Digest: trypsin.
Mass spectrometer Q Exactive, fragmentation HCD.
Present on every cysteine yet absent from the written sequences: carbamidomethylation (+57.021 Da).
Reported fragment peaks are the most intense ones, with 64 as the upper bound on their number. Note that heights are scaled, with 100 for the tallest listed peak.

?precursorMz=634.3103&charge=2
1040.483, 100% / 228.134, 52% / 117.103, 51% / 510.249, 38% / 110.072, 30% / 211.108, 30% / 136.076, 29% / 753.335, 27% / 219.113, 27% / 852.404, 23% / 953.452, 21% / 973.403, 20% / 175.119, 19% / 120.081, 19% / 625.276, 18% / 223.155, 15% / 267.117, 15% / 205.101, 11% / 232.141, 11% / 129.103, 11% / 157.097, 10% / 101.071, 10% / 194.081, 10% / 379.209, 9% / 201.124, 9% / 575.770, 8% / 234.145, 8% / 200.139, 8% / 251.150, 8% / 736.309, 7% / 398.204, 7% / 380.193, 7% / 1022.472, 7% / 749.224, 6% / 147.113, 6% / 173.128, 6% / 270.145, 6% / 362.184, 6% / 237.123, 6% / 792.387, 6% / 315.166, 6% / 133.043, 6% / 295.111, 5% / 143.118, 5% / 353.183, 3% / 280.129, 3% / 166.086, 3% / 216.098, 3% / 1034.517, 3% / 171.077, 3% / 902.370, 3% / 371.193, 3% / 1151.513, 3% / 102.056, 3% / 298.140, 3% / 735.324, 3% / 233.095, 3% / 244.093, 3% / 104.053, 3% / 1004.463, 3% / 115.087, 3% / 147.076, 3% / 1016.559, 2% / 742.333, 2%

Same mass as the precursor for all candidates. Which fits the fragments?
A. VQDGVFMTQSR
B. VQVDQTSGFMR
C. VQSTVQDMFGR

Option C.

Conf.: 99%
Ions assigned: immonium Q at 101.071 | immonium M at 104.053 | immonium F at 120.081 | internal TV-CO at 173.128 | y1 at 175.119 | a2 at 200.139 | internal TV at 201.124 | b2-NH3 at 211.108 | internal QS at 216.098 | b2 at 228.134 | y2 at 232.141 | internal QD at 244.093 | b3-NH3 at 298.140 | b3 at 315.166 | y3-NH3 at 362.184 | y3 at 379.209 | b4-H2O at 398.204 | y4 at 510.249 | y10-H2O 2+ at 575.770 | y5 at 625.276 | y6-H2O at 735.324 | y6-NH3 at 736.309 | y6 at 753.335 | y7 at 852.404 | y8 at 953.452 | y9-H2O at 1022.472 | y9 at 1040.483 | y10-NH3 at 1151.513